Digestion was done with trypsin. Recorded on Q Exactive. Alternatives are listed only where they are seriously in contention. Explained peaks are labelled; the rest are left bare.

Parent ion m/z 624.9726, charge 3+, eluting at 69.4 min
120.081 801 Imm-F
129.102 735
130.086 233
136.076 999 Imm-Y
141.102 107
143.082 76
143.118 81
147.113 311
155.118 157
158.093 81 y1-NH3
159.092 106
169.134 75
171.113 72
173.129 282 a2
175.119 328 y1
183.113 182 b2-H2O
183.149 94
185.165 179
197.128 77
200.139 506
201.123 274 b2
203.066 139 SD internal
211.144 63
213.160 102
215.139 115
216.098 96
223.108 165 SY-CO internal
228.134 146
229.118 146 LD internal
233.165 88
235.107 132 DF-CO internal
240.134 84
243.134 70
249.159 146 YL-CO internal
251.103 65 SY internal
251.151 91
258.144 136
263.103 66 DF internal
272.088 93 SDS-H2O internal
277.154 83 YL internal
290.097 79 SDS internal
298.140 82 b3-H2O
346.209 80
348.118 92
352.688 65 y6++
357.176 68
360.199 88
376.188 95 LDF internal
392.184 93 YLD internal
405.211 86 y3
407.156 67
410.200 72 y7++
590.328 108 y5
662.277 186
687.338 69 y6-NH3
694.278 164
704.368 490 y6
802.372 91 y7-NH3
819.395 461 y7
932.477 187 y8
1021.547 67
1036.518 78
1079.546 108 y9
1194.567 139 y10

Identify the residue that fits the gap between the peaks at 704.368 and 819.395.
Spacing 115.027 -> aspartate (D), residue mass 115.027.

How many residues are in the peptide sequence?
It contains 16 residues.

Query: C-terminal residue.
Arginine, symbol R.

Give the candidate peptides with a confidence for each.
LSDSYLDFLDNGKTER, secure, 99%

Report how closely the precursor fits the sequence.
m/z calculated: 624.9707. Resulting error: +3.1 ppm.

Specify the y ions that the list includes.
y1, y3, y5, y6, y7, y8, y9 and y10.

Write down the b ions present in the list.
b2.

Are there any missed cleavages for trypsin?
1 missed, following K13.